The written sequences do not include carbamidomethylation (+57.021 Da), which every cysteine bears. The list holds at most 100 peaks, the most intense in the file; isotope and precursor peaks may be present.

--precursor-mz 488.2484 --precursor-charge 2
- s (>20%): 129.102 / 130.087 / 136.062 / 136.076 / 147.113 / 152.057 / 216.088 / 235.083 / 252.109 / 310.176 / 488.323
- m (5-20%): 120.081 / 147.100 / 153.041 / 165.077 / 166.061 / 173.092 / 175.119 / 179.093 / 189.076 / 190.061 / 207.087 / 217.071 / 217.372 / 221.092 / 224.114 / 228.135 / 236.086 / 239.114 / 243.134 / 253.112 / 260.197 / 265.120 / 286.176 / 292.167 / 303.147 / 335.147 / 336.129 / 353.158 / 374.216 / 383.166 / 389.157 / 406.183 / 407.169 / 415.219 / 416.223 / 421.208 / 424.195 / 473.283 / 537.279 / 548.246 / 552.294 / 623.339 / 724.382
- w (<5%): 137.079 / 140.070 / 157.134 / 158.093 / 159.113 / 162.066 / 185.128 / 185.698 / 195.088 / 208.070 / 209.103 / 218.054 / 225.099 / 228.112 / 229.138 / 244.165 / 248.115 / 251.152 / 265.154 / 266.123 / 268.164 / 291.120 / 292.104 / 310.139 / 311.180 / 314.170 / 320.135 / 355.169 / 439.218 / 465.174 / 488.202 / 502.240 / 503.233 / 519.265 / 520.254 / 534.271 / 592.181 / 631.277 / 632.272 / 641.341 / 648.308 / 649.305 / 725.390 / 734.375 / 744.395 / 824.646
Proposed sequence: NHTALEYK (confidence 99%)
Error: +0.1 ppm | Matched intensity: 53% | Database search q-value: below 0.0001 | Protein: tRNA-2-methylthio-N(6)-dimethylallyladenosine synthase (miaB, B4EV28) | Position in protein: 282-289
Fragment ions: y1+ at 147.113 | y2+ at 310.176 | y3+ at 439.218 | y5+ at 623.339 | y6+ at 724.382 | b2+ at 252.109 | b3+ at 353.158 | b4+ at 424.195 | b5+ at 537.279 | y1-H2O+ at 129.102 | y1-NH3+ at 130.087 | y2-H2O+ at 292.167 | y3-H2O+ at 421.208 | b2-NH3+ at 235.083 | b3-H2O+ at 335.147 | b3-NH3+ at 336.129 | b4-H2O+ at 406.183 | b4-NH3+ at 407.169 | b5-H2O+ at 519.265 | b5-NH3+ at 520.254 | b6-H2O+ at 648.308 | a2+ at 224.114 | internal AL-CO at 157.134 | internal TA at 173.092 | internal AL at 185.128 | internal HT at 239.114 | internal LE at 243.134 | internal TAL-H2O at 268.164 | internal TAL at 286.176 | internal ALE at 314.170 | internal TALE at 415.219 | immonium Y at 136.076 | immonium Y 13C at 137.079 | b2-NH3+ 13C at 236.086 | b2+ 13C at 253.112 | y2+ 13C at 311.180 | y6+ 13C at 725.390

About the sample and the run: Organisms in this study: Candida albicans and Proteus mirabilis HI4320. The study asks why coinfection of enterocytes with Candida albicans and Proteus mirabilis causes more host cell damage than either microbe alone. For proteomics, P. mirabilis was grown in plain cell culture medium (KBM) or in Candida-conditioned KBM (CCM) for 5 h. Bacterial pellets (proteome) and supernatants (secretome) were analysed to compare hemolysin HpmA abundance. Conditions of this sample: strain: HI4320; medium: KBM cell culture medium; treatment: none (unconditioned medium); time: 5 h. Peptides were produced with trypsin as the protease. Acquisition was done on Q Exactive HF.